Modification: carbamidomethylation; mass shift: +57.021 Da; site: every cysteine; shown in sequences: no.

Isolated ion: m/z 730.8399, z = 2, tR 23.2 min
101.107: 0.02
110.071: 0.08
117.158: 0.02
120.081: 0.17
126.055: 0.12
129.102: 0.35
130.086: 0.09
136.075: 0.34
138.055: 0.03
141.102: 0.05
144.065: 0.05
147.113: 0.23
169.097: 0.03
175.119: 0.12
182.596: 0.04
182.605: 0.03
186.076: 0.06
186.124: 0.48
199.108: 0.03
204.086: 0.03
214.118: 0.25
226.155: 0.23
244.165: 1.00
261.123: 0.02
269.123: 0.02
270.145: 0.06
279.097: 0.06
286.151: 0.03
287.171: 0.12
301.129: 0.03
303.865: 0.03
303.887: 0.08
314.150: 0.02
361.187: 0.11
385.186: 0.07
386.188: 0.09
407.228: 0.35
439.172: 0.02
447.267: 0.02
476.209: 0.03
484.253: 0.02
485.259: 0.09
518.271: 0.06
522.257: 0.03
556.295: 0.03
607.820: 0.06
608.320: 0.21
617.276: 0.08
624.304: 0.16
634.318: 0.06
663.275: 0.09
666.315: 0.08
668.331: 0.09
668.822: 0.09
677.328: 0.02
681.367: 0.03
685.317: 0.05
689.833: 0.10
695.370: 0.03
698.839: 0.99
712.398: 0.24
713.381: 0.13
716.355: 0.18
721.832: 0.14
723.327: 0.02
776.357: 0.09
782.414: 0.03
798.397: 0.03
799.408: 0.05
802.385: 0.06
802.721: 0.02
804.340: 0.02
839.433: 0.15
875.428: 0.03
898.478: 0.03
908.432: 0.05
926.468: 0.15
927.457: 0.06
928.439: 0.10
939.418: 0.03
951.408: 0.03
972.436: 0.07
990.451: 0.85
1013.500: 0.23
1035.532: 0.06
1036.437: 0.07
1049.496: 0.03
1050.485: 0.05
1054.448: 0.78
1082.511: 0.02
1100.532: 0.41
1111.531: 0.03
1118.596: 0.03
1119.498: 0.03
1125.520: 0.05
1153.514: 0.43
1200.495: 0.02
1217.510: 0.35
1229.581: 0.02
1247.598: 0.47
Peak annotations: 147.113 = y1 | 244.165 = y2 | 407.228 = y3 | 522.257 = y4 | 685.317 = y5 | 798.397 = y6 | 666.315 = y10(2+) | 286.151 = b2 | 663.275 = b5 | 776.357 = b6 | 939.418 = b7 | 1054.448 = b8 | 1217.510 = b9 | 129.102 = y1-H2O | 130.086 = y1-NH3 | 226.155 = y2-H2O | 1111.531 = y9-CH4SO | 634.318 = y10-CH4SO(2+) | 269.123 = b2-NH3 | 875.428 = b7-CH4SO | 990.451 = b8-CH4SO | 1036.437 = b8-H2O | 1153.514 = b9-CH4SO | 1200.495 = b9-NH3 | 698.839 = precursor-CH4SO(2+) | 721.832 = precursor-H2O(2+) | 101.107 = imm(K) | 136.075 = imm(Y)
Leading candidate: ERM[+15.9949]TELYDYPK (prob. 0.99)
Mass error: -0.1 ppm; Share of listed intensity explained: 52%; Cleavages seen: 8 of 10; Protein: Prolyl endopeptidase (PREP, P48147); Residues: 65-75; Protein's organism: Homo sapiens; Measured neutral mass: 1459.665 Da; Residues whose order the peaks leave open: M3-E5

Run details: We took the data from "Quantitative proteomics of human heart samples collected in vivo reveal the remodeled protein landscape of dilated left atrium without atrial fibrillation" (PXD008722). In terms of species, the sample is from Homo sapiens. Conditions of this sample: material: right atrium biopsy; clinical group: mitral valve regurgitation; fraction: 1. Digestion enzyme: trypsin. Spectra were acquired by HCD fragmentation; the instrument was Q Exactive.